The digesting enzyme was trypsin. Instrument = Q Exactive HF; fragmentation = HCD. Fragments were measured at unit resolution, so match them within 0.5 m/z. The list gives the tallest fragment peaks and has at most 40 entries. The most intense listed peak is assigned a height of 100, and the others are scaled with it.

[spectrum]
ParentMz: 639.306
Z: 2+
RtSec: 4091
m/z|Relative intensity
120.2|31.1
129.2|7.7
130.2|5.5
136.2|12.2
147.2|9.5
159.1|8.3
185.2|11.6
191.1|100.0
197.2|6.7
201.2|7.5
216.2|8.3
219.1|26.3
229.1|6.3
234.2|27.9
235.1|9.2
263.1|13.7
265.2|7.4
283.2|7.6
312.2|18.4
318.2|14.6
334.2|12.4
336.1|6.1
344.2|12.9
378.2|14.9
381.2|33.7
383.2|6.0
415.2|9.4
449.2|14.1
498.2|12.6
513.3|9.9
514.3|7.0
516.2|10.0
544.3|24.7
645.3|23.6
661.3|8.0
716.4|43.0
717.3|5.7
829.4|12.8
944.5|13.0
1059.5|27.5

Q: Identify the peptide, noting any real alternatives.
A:
1. AFDDIATYFSK 0.99

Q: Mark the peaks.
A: 191.1 a2 | 716.4 y6 | 381.2 y3 | 120.2 imm(F) | 234.2 y2 | 1059.5 y9 | 219.1 b2 | 544.3 y4 | 645.3 y5 | 449.2 b4 | 944.5 y8 | 829.4 y7 | 334.2 b3 | 136.2 imm(Y) | 147.2 y1 | 415.2 y7 2+ | 216.2 y2-H2O | 129.2 y1-H2O | 201.2 b2-H2O | 717.3 y6 isotope